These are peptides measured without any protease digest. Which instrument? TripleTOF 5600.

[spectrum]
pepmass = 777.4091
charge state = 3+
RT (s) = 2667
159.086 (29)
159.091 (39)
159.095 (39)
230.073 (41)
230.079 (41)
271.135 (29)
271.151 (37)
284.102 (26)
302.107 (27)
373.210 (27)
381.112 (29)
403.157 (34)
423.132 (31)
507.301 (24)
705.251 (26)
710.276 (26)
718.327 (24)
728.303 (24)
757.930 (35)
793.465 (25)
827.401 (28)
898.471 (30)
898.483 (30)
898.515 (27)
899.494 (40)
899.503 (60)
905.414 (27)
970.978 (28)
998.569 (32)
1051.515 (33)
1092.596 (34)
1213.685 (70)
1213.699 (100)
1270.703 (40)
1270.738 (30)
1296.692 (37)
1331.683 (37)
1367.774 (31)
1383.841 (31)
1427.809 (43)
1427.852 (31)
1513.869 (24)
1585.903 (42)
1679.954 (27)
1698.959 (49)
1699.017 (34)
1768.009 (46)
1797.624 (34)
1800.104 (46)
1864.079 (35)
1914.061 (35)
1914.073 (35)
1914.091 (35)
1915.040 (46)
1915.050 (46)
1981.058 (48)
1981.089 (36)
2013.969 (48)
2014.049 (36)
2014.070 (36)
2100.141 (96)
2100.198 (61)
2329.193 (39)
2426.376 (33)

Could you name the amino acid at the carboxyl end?
It is threonine (T).

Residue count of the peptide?
21 residues in total.

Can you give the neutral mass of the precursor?
Result 2329.205 Da; calc: (m/z − 1.00728) × 3.

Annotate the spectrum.
y4 at 373.210; y8 at 899.494; y9 at 998.569; y11 at 1213.685; y13 at 1427.809; y14²⁺ at 757.930; y15 at 1585.903; y15²⁺ at 793.465; y16 at 1698.959; y18 at 1915.050; b2 at 230.079; b6-NH3 at 728.303; b17-NH3²⁺ at 970.978; int(WDT) at 403.157; W immonium at 159.091

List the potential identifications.
DNWDTLASTLSKVREQLGPVT
Certainty: 99%

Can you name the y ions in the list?
y4, y8, y9, y11, y13, y14, y15, y16 and y18.

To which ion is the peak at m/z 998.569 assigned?
m/z 998.569: y9, the last 9 residues (VREQLGPVT), charge 1+.